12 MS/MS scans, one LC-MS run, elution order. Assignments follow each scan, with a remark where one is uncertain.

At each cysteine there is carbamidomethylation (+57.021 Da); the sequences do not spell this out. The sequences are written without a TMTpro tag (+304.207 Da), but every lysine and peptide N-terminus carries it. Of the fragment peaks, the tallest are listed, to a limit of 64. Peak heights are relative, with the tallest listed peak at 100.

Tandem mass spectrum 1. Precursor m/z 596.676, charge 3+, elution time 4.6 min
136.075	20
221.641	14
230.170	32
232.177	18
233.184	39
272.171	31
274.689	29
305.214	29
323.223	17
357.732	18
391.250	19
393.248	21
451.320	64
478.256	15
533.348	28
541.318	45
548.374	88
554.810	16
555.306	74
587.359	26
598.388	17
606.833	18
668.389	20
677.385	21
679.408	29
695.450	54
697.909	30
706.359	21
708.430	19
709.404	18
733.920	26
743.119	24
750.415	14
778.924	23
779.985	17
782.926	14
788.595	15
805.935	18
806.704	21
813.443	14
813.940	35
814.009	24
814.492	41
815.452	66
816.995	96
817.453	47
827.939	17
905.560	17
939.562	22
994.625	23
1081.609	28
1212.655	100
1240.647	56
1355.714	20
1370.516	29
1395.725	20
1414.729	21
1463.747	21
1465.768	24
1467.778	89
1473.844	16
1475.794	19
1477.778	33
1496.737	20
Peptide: GRPVTMYMPK, 90%
Modified residues: only the fixed ones; Elemental formula: C68[13C]14H136N16[15N]4O19S2; Neutral mass: 1787.006 Da
Annotation:
mz,ion
136.075,Y immonium
274.689,y2++
305.214,cleaved tag
357.732,b4++
451.320,y1
548.374,y2
555.306,b7++
679.408,y3
1212.655,a8
1240.647,b8

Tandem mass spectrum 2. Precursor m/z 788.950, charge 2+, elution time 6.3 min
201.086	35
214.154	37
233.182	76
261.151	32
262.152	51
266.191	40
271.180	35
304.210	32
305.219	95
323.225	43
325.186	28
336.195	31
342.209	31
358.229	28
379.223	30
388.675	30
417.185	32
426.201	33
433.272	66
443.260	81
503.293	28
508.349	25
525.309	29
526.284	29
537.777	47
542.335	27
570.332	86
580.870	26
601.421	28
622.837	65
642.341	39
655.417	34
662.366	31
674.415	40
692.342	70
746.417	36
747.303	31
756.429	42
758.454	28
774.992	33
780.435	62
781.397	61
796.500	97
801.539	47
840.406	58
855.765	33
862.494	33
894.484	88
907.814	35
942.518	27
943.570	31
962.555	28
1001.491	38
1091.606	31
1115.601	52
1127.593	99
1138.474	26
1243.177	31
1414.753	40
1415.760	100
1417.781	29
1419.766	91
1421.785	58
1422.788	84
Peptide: QHLLFMSQIR, 99%
Modified residues: only the fixed ones; Elemental formula: C65[13C]7H118N18[15N]2O17S; Neutral mass: 1575.885 Da
Annotation:
mz,ion
433.272,b1
503.293,y4
542.335,a2
570.332,b2
655.417,a3
780.435,precursor-NH3++
781.397,y6
796.500,b4
894.484,y7
943.570,b5
1127.593,y9-NH3

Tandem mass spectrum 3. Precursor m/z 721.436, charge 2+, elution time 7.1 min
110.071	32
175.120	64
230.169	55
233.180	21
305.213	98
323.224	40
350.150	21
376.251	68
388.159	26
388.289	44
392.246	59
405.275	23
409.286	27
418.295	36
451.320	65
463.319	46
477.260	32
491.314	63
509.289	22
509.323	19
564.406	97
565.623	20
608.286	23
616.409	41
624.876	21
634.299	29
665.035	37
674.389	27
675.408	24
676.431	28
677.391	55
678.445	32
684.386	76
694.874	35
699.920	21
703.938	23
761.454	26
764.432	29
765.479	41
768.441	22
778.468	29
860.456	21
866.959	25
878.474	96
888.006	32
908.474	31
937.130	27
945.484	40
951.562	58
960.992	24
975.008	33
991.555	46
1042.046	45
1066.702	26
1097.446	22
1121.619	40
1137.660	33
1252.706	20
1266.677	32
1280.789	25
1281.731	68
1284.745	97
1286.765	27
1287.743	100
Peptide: SVWSNLK, 99%
Modified residues: only the fixed ones; Elemental formula: C54[13C]14H110N12[15N]4O17; Neutral mass: 1440.857 Da
Annotation:
mz,ion
305.213,cleaved tag
392.246,b1
451.320,y1
463.319,a2
491.314,b2
564.406,y2
677.391,b3
678.445,y3
764.432,b4
765.479,y4
860.456,b5-H2O
878.474,b5
951.562,y5
991.555,b6

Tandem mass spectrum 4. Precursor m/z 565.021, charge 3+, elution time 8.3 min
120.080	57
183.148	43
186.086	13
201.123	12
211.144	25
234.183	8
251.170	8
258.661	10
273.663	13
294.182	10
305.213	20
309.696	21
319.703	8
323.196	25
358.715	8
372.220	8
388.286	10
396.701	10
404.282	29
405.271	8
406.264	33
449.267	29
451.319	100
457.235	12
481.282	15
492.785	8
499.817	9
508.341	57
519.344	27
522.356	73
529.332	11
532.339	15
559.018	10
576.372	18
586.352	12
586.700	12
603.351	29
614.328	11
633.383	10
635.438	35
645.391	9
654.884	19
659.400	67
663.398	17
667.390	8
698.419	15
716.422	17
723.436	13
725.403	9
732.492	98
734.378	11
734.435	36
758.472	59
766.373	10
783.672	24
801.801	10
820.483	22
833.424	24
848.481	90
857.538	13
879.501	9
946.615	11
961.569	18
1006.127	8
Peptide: TLGSANLPLAK, 99%
Modified residues: only the fixed ones; Elemental formula: C64[13C]14H135N15[15N]4O21; Neutral mass: 1692.041 Da
Annotation:
mz,ion
305.213,cleaved tag
406.264,b1
451.319,y1
519.344,b2
522.356,y2
559.018,precursor-H2O+++
576.372,b3
635.438,y3
645.391,b4-H2O
663.398,b4
716.422,b5-H2O
732.492,y4
734.435,b5
820.483,a6
848.481,b6
961.569,b7

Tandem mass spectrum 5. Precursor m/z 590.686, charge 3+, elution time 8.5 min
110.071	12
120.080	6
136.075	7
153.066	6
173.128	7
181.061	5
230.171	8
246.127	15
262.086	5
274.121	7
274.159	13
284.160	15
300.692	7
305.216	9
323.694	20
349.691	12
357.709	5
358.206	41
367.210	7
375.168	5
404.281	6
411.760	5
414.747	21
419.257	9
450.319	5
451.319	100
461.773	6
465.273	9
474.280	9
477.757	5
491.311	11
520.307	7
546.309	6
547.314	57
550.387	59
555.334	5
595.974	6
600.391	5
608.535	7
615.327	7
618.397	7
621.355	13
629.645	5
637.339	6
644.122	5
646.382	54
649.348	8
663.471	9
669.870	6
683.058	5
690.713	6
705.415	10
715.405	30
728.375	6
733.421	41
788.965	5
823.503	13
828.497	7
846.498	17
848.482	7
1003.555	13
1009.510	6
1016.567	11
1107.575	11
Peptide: NQVSLTCLVK, 99%
Modified residues: only the fixed ones; Elemental formula: C65[13C]14H138N16[15N]4O22S; Neutral mass: 1769.036 Da
Annotation:
mz,ion
246.127,int. CL-CO
262.086,int. TC
274.121,int. CL
305.216,cleaved tag
375.168,int. LTC
419.257,b1
451.319,y1
547.314,b2
550.387,y2
646.382,b3
663.471,y3
705.415,a4
715.405,b4-H2O
733.421,b4
823.503,y4
846.498,b5
1107.575,b7

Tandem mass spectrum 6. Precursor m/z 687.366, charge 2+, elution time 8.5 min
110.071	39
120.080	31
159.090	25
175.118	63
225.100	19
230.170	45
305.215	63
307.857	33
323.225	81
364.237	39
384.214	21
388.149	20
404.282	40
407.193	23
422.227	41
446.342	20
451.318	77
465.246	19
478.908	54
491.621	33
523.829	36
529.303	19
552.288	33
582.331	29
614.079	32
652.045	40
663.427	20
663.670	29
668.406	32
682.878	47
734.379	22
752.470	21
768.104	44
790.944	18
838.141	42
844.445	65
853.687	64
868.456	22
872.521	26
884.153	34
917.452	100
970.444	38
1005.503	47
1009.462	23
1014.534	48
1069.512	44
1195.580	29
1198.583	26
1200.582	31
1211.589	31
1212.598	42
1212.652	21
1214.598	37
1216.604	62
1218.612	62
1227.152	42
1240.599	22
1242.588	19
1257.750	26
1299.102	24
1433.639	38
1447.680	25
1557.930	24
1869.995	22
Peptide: VYNWFANR, 90%
Modified residues: only the fixed ones; Elemental formula: C59[13C]7H93N15[15N]2O15; Neutral mass: 1372.717 Da
Annotation:
mz,ion
120.080,F immonium
159.090,W immonium
175.118,y1
305.215,cleaved tag
404.282,b1
970.444,y7
1014.534,b5

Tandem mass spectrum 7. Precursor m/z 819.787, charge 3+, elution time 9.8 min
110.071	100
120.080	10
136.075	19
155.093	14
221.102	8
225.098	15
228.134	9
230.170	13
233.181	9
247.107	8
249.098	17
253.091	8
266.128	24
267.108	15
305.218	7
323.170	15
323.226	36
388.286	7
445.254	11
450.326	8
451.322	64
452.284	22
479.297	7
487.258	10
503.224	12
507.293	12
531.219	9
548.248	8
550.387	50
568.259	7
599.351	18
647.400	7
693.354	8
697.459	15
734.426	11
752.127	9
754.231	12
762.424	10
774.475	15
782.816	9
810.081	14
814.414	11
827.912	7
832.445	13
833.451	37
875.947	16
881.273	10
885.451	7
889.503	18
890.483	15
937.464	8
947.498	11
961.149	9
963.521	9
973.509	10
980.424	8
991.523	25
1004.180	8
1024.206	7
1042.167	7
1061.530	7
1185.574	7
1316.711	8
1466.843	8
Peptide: FFYAGTPPAGLAADSHVK, 99%
Modified residues: only the fixed ones; Elemental formula: C103[13C]14H175N23[15N]4O30; Neutral mass: 2456.339 Da
Annotation:
mz,ion
110.071,H immonium
120.080,F immonium
136.075,Y immonium
225.098,int. SH
323.170,int. PPAG
445.254,y5++
451.322,y1
452.284,b1
507.293,y7-H2O++
550.387,y2
599.351,b2
734.426,a3
762.424,b3
774.475,y4
833.451,b4
889.503,y5
890.483,b5
963.521,a6
973.509,b6-H2O
991.523,b6
1466.843,y12

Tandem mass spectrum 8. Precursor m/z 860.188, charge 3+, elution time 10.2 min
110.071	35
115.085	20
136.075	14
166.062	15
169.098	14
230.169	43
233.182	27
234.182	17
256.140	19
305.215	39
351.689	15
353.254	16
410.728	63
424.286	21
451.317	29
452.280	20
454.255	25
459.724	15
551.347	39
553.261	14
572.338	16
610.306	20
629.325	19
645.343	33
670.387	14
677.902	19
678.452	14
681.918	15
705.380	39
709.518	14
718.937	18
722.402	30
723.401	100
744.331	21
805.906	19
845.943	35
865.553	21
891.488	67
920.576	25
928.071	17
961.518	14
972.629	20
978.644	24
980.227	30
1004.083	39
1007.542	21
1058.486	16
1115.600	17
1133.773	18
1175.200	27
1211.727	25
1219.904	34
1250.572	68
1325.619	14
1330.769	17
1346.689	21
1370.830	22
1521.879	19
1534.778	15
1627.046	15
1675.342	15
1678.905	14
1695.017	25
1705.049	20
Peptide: FVGDPALVLNDIHKK, 99%
Modified residues: only the fixed ones; Elemental formula: C101[13C]21H199N23[15N]6O30; Neutral mass: 2577.542 Da
Annotation:
mz,ion
110.071,H immonium
305.215,cleaved tag
424.286,a1
451.317,y1
452.280,b1
551.347,b2
681.918,y6++
705.380,b4-H2O
723.401,b4
891.488,b6
1133.773,y4
1330.769,b10
1678.905,b13-NH3

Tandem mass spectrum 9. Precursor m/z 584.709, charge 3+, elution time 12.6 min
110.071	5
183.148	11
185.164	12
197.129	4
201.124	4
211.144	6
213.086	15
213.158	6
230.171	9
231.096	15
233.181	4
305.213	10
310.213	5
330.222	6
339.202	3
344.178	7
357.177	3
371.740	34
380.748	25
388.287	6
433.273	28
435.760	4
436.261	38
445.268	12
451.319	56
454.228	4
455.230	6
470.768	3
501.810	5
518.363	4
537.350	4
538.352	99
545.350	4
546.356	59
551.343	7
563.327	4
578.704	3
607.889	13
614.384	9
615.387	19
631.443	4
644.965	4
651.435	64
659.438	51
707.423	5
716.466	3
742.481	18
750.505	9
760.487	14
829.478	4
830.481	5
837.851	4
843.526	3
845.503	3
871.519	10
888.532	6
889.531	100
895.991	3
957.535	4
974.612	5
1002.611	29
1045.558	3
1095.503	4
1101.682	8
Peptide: QLITELVISK, 99%
Modified residues: only the fixed ones; Elemental formula: C68[13C]14H144N14[15N]4O22; Neutral mass: 1751.105 Da
Annotation:
mz,ion
185.164,int. LV-CO
201.124,int. IS
213.086,int. TE-H2O
213.158,int. LV
231.096,int. TE
305.213,cleaved tag
344.178,int. ITE
433.273,b1
451.319,y1
518.363,a2
538.352,y2
546.356,b2
578.704,precursor-H2O+++
631.443,a3
651.435,y3
659.438,b3
742.481,b4-H2O
750.505,y4
760.487,b4
871.519,b5-H2O
889.531,b5
974.612,y6-H2O
1002.611,b6
1101.682,b7

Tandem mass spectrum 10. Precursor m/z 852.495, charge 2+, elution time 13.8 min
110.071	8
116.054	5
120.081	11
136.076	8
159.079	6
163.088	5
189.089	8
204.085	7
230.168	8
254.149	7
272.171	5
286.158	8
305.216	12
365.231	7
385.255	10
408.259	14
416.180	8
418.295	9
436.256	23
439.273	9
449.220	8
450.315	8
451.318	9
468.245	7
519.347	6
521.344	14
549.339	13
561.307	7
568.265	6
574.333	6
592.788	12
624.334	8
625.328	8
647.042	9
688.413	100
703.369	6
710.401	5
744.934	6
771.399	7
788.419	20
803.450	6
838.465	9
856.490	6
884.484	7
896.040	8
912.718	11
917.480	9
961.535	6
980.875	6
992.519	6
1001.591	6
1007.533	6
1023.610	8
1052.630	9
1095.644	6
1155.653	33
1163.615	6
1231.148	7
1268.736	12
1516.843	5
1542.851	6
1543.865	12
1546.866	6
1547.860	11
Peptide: MIPGVVDGVFLPR, 99%
Modified residues: only the fixed ones; Elemental formula: C73[13C]7H131N17[15N]2O19S; Neutral mass: 1702.975 Da
Annotation:
mz,ion
120.081,F immonium
254.149,int. PGV
272.171,y2
305.216,cleaved tag
385.255,y3
408.259,a1
436.256,b1
468.245,int. PGVVD
521.344,a2
549.339,b2
688.413,y6
803.450,y7
1001.591,y9
1155.653,y11
1268.736,y12

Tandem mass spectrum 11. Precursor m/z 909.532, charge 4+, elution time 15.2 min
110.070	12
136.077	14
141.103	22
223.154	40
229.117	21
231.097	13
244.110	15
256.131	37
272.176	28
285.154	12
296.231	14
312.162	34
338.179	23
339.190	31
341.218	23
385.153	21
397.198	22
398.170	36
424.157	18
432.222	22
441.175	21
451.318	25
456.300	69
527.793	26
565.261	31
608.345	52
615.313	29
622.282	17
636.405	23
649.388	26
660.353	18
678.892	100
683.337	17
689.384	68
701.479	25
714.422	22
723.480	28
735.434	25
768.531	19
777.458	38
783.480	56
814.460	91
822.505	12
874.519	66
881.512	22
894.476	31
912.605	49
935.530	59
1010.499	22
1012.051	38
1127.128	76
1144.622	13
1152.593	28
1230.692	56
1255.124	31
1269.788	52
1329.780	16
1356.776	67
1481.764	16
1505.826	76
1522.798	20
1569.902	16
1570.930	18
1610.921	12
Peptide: EREPSLQLVLTALDGGTPALSASLPIHIK, 90%
Modified residues: only the fixed ones; Elemental formula: C151[13C]14H278N38[15N]4O48; Neutral mass: 3634.099 Da
Annotation:
mz,ion
110.070,H immonium
256.131,int. GTP
341.218,int. QLV
451.318,y1
456.300,y5++
678.892,b9++
735.434,b10++
874.519,y15-H2O++
935.530,b14++
1127.128,b19++
1144.622,b7
1269.788,y9
1356.776,b9
1570.930,b11

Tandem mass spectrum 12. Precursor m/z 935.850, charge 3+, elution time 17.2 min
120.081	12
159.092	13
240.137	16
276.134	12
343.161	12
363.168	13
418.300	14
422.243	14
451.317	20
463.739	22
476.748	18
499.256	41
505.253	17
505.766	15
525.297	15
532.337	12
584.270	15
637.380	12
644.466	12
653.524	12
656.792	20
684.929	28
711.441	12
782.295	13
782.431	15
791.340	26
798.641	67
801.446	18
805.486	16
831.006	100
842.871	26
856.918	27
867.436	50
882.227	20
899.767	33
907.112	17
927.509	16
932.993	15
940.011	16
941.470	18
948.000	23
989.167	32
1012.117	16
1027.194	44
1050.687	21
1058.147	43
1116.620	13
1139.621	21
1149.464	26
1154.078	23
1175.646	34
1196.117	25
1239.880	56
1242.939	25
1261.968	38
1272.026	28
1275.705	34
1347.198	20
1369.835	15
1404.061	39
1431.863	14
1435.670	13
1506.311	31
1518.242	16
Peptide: GYTNWAIGLSVADLIESM(ox)LK, 60%
Neutral mass: 2804.528 Da
Annotation:
mz,ion
159.092,W immonium
451.317,y1
525.297,b2
711.441,y3
927.509,y5

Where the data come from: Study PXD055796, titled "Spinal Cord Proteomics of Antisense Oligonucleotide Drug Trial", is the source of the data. The sample comes from Homo sapiens. Conditions of this sample: run type: fraction series; material: spinal cord tissue; extract: high-pH reversed-phase peptide fraction; fraction: 25. The digestion used trypsin. Fragmentation by HCD; spectra measured on Orbitrap Astral.